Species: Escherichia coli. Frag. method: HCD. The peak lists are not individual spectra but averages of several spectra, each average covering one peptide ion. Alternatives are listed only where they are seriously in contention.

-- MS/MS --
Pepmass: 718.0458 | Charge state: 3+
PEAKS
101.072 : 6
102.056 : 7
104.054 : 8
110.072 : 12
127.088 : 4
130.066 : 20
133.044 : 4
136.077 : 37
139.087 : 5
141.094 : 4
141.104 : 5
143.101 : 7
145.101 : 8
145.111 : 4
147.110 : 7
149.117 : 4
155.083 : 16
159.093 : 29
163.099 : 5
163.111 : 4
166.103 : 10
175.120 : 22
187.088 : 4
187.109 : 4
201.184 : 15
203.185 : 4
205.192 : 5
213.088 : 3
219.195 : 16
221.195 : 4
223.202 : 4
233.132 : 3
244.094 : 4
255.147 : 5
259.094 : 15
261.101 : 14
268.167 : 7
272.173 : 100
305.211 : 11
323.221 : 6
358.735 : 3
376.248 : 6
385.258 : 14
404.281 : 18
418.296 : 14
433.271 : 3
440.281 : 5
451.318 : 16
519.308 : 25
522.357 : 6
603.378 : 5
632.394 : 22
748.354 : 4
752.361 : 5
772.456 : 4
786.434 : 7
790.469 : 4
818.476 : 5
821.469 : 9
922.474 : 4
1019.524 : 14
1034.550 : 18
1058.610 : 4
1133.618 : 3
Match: (itraq8)-VDIWTDVPGIYTTDPR (0.99)
Mods: an iTRAQ 8-plex tag on the N-terminus
Formula: C91[13C]7H150N23[15N]O30
Calculated monoisotopic mass: 2151.1155 Da
Cleavages seen: 10 of 15
Taxon: Escherichia coli
Peak annotations:
272.173 y2
136.077 Imm-Y
159.093 Imm-W
519.308 b2
632.394 b3
175.120 y1
1034.550 b6
404.281 b1
155.083 PG internal
1019.524 y9
305.211 intact tag
268.167 PGI internal
255.147 y2-NH3
818.476 b4
752.361 y6
922.474 y8
790.469 a4
127.088 PG-CO internal
1133.618 b7
213.088 DP internal